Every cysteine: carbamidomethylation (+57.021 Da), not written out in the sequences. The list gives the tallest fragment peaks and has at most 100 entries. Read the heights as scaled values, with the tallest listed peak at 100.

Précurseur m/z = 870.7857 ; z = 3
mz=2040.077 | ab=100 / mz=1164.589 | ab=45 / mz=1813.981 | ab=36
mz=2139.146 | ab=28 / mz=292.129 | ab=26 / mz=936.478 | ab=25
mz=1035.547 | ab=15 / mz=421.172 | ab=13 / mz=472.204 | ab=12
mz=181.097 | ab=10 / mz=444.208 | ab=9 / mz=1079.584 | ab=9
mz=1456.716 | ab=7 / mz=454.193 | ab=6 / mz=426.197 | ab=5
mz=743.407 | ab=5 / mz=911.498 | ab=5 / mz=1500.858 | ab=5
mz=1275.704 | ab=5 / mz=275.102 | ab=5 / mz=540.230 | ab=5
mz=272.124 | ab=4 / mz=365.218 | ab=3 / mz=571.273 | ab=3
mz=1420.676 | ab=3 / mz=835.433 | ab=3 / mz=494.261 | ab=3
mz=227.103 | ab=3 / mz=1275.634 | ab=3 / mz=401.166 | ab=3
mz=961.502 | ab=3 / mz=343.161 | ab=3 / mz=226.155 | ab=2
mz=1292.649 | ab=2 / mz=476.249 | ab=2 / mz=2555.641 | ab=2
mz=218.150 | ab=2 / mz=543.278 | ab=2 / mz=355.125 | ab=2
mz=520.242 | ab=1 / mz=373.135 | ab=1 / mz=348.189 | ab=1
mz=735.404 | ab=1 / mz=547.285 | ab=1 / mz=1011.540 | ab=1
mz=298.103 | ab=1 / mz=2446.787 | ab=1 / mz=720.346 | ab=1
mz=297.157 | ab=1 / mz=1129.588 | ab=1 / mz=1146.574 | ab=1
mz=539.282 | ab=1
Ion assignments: int(PK) 226.155, int(PE) 227.103, int(DGV) 272.124, b3-H2O 298.103, int(ADGV) 343.161, y3 348.189, b4-H2O 355.125, int(PVPA) 365.218, b4 373.135, a5 444.208, b5-H2O 454.193, b5 472.204, y4 476.249, int(PSEPK) 539.282, int(PEPSE) 540.230, a6 543.278, y5 547.285, b6 571.273, y7 743.407, y9 911.498, y20-H2O²⁺ 1011.540, y11 1079.584, y13 1275.704, y15 1500.858, y18 1813.981, y20 2040.077, y21 2139.146
Proposed peptide: EADGVVPEPSEPKPVPAPAPVAQNSK (probable)
Modifications: none | Precursor error: +0.6 ppm | Intensity explained: 58% | Organism: Mus musculus | Observed mass: 2609.335 Da | Residues the ladder does not order: E1-G4, P7-E8, P9-E11, P12-K13, P14-V15, P16-A17, P18-A19, P20-V21, N24-K26

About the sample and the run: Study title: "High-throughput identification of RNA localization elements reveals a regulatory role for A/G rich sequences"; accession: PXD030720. Sample: Mus musculus. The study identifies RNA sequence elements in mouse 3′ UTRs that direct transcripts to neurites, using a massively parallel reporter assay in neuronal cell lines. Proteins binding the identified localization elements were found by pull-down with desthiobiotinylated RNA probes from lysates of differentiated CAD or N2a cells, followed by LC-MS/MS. Digestion of the proteins employed trypsin. The instrument was Q Exactive HF. The software merged each recognised isotope cluster into one peak at charge 1.